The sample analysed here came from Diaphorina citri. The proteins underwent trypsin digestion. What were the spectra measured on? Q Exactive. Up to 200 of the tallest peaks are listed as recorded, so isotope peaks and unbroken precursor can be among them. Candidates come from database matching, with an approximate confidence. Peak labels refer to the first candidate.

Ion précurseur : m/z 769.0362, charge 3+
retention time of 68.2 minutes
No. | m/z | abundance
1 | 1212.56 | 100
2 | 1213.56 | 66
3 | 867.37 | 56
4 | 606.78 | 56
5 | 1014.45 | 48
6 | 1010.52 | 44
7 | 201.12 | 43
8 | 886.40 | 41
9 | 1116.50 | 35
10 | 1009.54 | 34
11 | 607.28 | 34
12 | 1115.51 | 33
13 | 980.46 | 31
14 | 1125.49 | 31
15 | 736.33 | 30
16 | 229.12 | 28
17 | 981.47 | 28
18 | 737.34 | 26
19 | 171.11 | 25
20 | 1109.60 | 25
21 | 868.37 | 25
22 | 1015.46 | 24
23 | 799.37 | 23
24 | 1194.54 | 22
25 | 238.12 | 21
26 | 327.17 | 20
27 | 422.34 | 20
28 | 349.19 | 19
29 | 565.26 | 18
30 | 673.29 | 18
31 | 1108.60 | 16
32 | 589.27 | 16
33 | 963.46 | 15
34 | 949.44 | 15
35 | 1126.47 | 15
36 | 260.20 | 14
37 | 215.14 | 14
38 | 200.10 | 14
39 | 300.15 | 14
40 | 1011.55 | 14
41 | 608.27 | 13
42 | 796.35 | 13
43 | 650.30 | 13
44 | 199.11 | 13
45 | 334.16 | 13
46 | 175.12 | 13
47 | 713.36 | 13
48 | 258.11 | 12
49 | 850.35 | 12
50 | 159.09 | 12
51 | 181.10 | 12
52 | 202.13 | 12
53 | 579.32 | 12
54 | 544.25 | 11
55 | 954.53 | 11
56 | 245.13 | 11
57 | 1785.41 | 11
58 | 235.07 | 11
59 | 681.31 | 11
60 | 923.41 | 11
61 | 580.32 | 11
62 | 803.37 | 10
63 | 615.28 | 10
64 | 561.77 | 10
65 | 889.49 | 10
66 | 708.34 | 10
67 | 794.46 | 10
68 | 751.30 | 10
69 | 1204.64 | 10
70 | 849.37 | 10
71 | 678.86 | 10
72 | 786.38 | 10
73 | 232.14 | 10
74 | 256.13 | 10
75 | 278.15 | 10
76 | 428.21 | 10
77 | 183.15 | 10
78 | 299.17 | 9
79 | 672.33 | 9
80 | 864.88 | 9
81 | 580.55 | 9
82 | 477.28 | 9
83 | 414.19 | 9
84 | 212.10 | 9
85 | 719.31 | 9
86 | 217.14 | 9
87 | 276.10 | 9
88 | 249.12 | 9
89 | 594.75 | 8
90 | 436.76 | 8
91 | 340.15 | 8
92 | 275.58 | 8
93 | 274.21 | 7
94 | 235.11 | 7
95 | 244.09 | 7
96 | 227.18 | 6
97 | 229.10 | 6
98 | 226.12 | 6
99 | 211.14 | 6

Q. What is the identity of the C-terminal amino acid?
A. K, that is, lysine.

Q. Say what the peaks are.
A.
278.15: y2
349.19: y3
565.26: y5
799.37: y7
886.40: y8
1014.45: y10
1115.51: y11
1212.56: y12
606.78: y12^2+
589.27: b5
736.33: b6
867.37: b7
980.46: b8
1194.54: y12-H2O
719.31: b6-NH3
803.37: b7-CH4SO
849.37: b7-H2O
850.35: b7-NH3
708.34: a6
238.12: PTG-H2O internal
256.13: PTG internal
327.17: PTGA internal
607.28: y12^2+ M+1
737.34: b6 M+1
868.37: b7 M+1
981.47: b8 M+1
1015.46: y10 M+1
1213.56: y12 M+1

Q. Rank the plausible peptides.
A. LAM[+15.9949]QEFMILPTGASSFSEAMK 0.99

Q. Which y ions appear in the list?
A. y2, y3, y5, y7, y8, y10, y11 and y12.

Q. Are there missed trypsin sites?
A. No site was missed.

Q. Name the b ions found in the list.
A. b5, b6, b7 and b8.

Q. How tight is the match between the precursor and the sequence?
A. That is an error of +1.2 ppm, since the calculated m/z is 769.0353.